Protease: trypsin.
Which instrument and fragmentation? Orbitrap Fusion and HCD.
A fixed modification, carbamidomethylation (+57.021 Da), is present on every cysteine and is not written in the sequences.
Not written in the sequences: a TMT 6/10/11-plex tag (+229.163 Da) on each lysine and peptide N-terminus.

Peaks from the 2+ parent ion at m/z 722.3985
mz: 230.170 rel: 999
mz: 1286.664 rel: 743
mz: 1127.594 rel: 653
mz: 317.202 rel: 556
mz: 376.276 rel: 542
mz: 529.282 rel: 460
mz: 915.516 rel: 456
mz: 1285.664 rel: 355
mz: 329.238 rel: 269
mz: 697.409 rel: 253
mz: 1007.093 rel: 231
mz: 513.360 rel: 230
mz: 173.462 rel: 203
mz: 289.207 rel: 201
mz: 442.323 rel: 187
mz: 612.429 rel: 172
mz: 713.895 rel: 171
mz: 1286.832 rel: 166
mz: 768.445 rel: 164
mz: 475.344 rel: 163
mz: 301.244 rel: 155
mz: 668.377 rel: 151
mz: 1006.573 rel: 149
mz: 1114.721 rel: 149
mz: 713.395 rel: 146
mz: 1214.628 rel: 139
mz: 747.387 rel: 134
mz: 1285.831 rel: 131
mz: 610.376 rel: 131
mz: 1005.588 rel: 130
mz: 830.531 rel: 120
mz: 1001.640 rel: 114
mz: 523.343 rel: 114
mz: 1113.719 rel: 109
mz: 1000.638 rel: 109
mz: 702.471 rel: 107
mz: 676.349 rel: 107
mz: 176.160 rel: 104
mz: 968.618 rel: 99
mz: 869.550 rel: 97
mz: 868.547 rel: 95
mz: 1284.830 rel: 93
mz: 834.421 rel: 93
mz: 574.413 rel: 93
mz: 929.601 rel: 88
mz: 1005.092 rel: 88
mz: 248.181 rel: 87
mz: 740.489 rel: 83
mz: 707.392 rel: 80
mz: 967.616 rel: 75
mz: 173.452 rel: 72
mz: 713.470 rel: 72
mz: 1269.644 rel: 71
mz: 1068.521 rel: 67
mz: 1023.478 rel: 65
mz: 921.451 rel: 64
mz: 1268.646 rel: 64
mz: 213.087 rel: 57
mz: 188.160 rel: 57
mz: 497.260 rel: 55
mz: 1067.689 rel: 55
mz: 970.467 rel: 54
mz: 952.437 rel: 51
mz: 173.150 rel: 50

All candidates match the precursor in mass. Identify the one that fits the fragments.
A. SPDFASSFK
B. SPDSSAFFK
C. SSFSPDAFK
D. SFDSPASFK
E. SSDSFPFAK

A (SPDFASSFK).

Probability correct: 99%
What each peak is:
230.170 → whole tag
1127.594 → y8+
317.202 → b1+
376.276 → y1+
529.282 → b3+
915.516 → y6+
697.409 → y4+
289.207 → a1+
713.895 → parent-H2O++ M+1
768.445 → y5+
713.395 → parent-H2O++
747.387 → b5+
610.376 → y3+
523.343 → y2+
676.349 → b4+
834.421 → b6+
1068.521 → b8+
921.451 → b7+
Likely interfering peptide: VLAVQQVVK (2+), giving b2+ 442.323, y2+ 475.344, b3+ 513.360, y3+ 574.413, b4+ 612.429, y4+ 702.471, b5+ 740.489, y5+ 830.531, b6+ 868.547, y6+ 929.601, b7+ 967.616, y7+ 1000.638, y8+ 1113.719